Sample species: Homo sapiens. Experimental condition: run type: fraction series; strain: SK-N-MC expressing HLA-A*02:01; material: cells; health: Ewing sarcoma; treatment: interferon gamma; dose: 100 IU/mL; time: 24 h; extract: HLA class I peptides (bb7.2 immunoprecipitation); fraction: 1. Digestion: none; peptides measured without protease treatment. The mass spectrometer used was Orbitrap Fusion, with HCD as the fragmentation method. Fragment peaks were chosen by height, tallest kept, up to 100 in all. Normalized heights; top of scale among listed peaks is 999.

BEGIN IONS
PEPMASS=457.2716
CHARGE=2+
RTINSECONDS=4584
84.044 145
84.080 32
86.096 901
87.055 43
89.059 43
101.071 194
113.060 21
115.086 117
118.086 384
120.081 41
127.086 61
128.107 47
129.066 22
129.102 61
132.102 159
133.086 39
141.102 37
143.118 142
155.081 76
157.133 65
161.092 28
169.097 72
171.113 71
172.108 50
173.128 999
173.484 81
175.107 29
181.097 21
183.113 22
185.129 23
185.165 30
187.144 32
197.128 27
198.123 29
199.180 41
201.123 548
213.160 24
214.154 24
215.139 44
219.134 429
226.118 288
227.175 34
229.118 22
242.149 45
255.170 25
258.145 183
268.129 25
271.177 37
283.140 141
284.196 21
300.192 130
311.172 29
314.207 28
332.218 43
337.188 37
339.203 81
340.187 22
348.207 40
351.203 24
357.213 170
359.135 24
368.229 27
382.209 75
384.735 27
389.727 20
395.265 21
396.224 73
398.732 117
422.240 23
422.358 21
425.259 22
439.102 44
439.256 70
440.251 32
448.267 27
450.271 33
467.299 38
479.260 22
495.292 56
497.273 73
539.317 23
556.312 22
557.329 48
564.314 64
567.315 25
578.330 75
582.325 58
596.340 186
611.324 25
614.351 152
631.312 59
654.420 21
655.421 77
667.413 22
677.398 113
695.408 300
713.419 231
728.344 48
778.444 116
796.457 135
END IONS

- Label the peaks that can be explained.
  118.086 y1 +V; 219.134 y2 +T; 332.218 y3 +L; 557.329 y5 +PQ; 614.351 y6 +G; 713.419 y7 +V; 201.123 b2 +SI; 300.192 b3 +V; 357.213 b4 +G; 582.325 b6 +PQ; 695.408 b7 +L; 796.457 b8 +T; 314.207 y3-18; 539.317 y5-18; 596.340 y6-18; 183.113 b2-18; 339.203 b4-18; 564.314 b6-18; 677.398 b7-18; 778.444 b8-18; 173.128 a2; 667.413 a7; 448.267 precursor-18^2; 127.086 int. GP-28; 155.081 int. GP; 185.165 int. IV-28; 187.144 int. LT-28; 197.128 int. LT-18; 198.123 int. PQ-28; 213.160 int. IV; 214.154 int. QL-28; 215.139 int. LT; 226.118 int. PQ; 242.149 int. QL; 283.140 int. GPQ; 382.209 int. VGPQ; 396.224 int. GPQL; 440.251 int. PQLT; 84.044 immonium Q-17; 86.096 immonium L/I; 101.071 immonium Q

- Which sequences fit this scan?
  SIVGPQLTV (prob. 0.99)

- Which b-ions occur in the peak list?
  b2, b3, b4, b6, b7 and b8.

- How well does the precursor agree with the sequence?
  The m/z should be 457.2713 in theory, so the error is +0.7 ppm.

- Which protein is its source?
  Vacuolar fusion protein CCZ1 homolog (CCZ1, P86791), residues 344 to 352.